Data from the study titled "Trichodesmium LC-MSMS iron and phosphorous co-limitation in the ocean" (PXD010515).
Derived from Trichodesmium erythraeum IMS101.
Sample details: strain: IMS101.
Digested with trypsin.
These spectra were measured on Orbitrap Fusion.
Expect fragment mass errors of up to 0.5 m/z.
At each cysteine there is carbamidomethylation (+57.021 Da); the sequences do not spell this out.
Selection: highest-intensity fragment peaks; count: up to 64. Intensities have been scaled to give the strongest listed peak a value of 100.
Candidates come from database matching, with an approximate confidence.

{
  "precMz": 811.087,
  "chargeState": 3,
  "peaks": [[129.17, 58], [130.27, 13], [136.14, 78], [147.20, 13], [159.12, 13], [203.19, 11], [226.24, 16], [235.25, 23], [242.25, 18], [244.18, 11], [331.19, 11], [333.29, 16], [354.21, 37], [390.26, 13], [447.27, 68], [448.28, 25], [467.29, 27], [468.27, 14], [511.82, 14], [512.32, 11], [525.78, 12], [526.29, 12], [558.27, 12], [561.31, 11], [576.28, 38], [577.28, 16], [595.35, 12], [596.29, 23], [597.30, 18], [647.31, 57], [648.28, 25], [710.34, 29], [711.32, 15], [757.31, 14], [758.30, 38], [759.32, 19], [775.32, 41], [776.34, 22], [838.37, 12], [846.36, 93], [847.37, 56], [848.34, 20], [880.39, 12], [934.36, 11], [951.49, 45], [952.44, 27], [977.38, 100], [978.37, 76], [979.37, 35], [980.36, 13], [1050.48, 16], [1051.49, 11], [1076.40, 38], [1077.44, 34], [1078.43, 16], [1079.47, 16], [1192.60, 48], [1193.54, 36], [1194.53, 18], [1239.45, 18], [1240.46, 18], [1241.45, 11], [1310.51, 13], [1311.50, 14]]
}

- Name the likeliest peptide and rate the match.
  LKPQQIENVAAYVMAQAEGGWK 99%

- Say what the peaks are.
  136.14: immonium Y, 147.20: y1, 159.12: immonium W, 242.25: b2, 333.29: y2, 390.26: y3, 447.27: y4, 448.28: y4+i, 467.29: b4, 525.78: b9^2, 558.27: y5-18, 561.31: b10^2, 576.28: y5, 595.35: b5, 647.31: y6, 648.28: y6+i, 757.31: y7-18, 758.30: y7-17, 759.32: y7-17+i, 775.32: y7, 776.34: y7+i, 846.36: y8, 847.37: y8+i, 951.49: b8, 952.44: b8+i, 977.38: y9, 978.37: y9+i, 1050.48: b9 or b20^2, 1076.40: y10, 1192.60: b11, 1193.54: b11+i, 1239.45: y11, 1240.46: y11+i, 1310.51: y12

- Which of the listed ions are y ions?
  y1, y2, y3, y4, y5, y6, y7, y8, y9, y10, y11 and y12.

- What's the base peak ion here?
  The peak at m/z 977.38 comes from y9, that is, the last 9 residues (MAQAEGGWK), charge 1+.